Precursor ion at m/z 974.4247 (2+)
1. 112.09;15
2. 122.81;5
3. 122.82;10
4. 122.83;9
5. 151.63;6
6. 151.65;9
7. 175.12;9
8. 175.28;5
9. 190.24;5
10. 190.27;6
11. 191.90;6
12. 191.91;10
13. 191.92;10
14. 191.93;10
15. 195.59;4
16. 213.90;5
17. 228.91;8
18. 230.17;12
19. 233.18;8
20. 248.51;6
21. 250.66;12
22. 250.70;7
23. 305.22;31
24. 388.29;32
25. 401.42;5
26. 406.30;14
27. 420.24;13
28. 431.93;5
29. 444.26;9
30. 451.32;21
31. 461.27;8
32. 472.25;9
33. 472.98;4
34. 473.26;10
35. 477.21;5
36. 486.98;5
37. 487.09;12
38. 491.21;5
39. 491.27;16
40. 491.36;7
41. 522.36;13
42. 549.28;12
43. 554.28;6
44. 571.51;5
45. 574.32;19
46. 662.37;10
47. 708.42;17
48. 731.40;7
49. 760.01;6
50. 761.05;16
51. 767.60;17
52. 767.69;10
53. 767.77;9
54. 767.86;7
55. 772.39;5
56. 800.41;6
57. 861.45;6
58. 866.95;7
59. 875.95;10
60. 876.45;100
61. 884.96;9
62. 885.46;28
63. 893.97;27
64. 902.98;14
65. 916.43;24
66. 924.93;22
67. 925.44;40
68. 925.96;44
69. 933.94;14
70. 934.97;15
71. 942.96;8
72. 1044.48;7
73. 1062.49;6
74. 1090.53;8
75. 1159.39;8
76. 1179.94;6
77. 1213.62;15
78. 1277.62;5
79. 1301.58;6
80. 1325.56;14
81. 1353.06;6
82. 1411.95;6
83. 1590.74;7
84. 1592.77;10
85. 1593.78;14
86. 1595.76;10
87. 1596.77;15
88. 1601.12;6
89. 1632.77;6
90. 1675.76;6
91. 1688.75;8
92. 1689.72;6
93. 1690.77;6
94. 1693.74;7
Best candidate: [TMTpro]-DELS[Phospho]S[Phospho]EDGEAK[TMTpro]
How sure: highly likely
Mods: a TMTpro tag on the N-terminus, phosphorylation on S4, phosphorylation on S5 and a TMTpro tag on K11 | Chemical formula: C62[13C]14H126N14[15N]4O36P2 | Monoisotopic mass: 1946.8408 Da | Intensity explained: 15% | Backbone bonds with an ion: 6 of 10 | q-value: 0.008 | Species: Mus musculus | Residues the ladder does not order: S4-D7, G8-E9
Fragment ions:
451.32,y1
522.36,y2
708.42,y4
420.24,b1
549.28,b2
662.37,b3
731.40,b4-H3PO4
925.44,precursor-H3PO4++
305.22,intact tag

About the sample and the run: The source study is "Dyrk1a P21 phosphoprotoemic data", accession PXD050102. The sample derives from Mus musculus. The peptides come from proteins digested with trypsin. MS instrument: Orbitrap Fusion | fragmentation: HCD.